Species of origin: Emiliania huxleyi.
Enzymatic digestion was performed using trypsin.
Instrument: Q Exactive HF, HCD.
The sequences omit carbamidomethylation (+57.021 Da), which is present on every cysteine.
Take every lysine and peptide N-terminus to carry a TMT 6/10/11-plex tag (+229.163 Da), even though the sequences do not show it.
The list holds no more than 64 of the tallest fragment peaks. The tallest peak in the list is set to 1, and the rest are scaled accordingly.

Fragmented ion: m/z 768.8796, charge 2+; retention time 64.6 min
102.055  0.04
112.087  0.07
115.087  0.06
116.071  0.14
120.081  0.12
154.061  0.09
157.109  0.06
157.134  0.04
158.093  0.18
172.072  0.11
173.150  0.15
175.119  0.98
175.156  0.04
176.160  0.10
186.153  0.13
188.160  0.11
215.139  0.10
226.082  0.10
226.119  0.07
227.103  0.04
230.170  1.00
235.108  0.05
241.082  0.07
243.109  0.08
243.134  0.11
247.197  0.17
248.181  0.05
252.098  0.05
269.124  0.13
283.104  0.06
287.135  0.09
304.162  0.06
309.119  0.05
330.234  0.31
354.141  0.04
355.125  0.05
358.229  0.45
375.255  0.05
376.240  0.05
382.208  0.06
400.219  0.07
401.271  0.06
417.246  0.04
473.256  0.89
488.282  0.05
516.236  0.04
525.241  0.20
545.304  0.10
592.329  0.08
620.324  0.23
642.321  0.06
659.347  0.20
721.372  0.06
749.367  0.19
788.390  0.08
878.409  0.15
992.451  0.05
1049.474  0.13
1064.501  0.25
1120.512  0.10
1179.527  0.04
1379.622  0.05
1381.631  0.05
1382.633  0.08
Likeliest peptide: QDFEENGALER - almost certain
Mods: only the fixed ones; Formula: C62[13C]4H102N17[15N]O24; Monoisotopic mass: 1535.7419 Da; Precursor mass error: +1.8 ppm; Share of listed intensity explained: 73%; Bonds covered: 10 of 10; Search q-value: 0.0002; Protein: Vacuolar proton pump subunit B (ATPVB, R1ESF0); Residues: 222-232; Stretches of unproven order: none
Peak identities:
102.055  0.04 (imm(E))
112.087  0.07 (imm(R-NH3))
115.087  0.06 (?)
116.071  0.14 (?)
120.081  0.12 (imm(F))
154.061  0.09 (?)
157.109  0.06 (y(1)-H2O)
157.134  0.04 (?)
158.093  0.18 (y(1)-NH3)
172.072  0.11 (internal NG)
173.150  0.15 (?)
175.119  0.98 (y(1))
175.156  0.04 (?)
176.160  0.10 (?)
186.153  0.13 (?)
188.160  0.11 (?)
215.139  0.10 (internal LE-CO)
226.082  0.10 (?)
226.119  0.07 (?)
227.103  0.04 (?)
230.170  1.00 (whole tag)
235.108  0.05 (?)
241.082  0.07 (?)
243.109  0.08 (internal NGA)
243.134  0.11 (internal LE)
247.197  0.17 (?)
248.181  0.05 (?)
252.098  0.05 (?)
269.124  0.13 (?)
283.104  0.06 (?)
287.135  0.09 (y(2)-NH3)
304.162  0.06 (y(2))
309.119  0.05 (?)
330.234  0.31 (a(1))
354.141  0.04 (?)
355.125  0.05 (?)
358.229  0.45 (b(1))
375.255  0.05 (?)
376.240  0.05 (?)
382.208  0.06 (?)
400.219  0.07 (y(3)-NH3)
401.271  0.06 (?)
417.246  0.04 (y(3))
473.256  0.89 (b(2))
488.282  0.05 (y(4))
516.236  0.04 (?)
525.241  0.20 (?)
545.304  0.10 (y(5))
592.329  0.08 (a(3))
620.324  0.23 (b(3))
642.321  0.06 (y(6)-NH3)
659.347  0.20 (y(6))
721.372  0.06 (a(4))
749.367  0.19 (b(4))
788.390  0.08 (y(7))
878.409  0.15 (b(5))
992.451  0.05 (b(6))
1049.474  0.13 (b(7))
1064.501  0.25 (y(9))
1120.512  0.10 (b(8))
1179.527  0.04 (y(10))
1379.622  0.05 (?)
1381.631  0.05 (?)
1382.633  0.08 (?)